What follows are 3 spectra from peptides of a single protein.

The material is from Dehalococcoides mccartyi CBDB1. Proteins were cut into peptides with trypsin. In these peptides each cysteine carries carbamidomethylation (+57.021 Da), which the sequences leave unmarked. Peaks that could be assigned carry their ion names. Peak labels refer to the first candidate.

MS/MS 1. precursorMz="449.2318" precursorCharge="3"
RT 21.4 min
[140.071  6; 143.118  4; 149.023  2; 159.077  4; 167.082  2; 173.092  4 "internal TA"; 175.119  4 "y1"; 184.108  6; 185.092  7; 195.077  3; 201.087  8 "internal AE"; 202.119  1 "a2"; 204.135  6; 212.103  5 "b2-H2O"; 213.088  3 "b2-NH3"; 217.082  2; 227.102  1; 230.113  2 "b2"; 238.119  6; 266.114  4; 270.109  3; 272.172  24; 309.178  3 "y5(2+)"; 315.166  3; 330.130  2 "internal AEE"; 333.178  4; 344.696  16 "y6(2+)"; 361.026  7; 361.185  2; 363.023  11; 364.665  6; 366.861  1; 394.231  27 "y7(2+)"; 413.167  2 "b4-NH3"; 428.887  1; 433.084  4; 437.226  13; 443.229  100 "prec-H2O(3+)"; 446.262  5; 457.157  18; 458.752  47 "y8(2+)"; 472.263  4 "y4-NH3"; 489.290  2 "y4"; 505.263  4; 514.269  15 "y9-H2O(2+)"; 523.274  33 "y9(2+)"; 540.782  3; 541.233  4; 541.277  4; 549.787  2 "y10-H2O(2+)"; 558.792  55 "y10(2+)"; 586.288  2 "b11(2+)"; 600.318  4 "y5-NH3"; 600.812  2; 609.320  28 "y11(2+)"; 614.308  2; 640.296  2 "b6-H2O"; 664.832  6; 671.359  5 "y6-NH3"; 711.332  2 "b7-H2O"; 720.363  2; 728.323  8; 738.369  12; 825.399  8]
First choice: QTAEEVAQSARR
Confidence: 99%
Probably co-isolated: ASEYLEGK/2 at m/z 448.72, with b2 159.08, y2 204.14, y3 333.18, y4 446.26, y6 738.37, y7 825.40

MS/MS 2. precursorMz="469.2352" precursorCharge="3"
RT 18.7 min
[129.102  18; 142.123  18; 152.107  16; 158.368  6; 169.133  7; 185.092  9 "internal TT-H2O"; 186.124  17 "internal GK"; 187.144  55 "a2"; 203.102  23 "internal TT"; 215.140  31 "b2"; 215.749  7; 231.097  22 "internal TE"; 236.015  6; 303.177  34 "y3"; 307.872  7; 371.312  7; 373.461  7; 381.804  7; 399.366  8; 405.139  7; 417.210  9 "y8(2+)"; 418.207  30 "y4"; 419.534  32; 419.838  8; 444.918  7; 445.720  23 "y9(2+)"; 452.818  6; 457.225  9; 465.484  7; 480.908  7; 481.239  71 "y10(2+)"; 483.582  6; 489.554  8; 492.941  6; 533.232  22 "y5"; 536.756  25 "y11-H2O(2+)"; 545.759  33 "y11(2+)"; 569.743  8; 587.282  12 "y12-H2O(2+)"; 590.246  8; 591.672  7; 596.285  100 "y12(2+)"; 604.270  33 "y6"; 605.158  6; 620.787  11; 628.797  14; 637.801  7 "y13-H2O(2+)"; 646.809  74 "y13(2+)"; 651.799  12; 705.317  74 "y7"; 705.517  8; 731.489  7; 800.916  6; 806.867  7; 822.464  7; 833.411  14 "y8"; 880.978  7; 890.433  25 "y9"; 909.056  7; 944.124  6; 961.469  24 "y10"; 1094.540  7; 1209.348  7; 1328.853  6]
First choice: LTTEAGKTADDAGR
Confidence: 99%

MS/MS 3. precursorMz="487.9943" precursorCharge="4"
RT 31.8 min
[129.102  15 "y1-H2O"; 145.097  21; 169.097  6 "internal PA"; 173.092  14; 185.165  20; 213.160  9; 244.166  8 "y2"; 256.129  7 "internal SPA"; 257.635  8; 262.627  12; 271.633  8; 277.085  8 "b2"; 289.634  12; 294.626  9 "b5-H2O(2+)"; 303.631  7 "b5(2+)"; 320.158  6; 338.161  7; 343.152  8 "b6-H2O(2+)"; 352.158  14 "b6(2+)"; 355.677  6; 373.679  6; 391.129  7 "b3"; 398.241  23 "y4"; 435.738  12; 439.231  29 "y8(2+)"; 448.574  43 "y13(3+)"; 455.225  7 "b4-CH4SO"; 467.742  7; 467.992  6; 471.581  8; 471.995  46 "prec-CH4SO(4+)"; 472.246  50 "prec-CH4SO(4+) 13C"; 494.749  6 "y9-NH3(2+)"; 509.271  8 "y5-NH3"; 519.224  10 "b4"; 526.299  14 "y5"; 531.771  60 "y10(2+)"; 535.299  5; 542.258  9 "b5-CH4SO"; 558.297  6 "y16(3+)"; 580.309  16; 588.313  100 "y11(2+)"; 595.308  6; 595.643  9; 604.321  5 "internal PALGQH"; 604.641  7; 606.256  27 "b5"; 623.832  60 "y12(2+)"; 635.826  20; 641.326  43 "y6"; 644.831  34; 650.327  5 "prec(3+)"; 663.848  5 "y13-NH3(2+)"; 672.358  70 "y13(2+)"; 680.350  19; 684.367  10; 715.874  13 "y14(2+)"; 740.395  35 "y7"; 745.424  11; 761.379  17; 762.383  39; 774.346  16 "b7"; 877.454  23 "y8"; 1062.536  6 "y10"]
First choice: M(ox)ENKSPALGQHVDQPGPK
Confidence: 99%

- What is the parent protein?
  Methyl-accepting transducer domain-containing protein (cbdbA728, A0A916P4J0).

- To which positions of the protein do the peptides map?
  MENKSPALGQHVDQPGPK (1-18), LTTEAGKTADDAGR (249-262), QTAEEVAQSARR (405-416).

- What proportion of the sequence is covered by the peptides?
  44 of 468 residues; coverage 9%.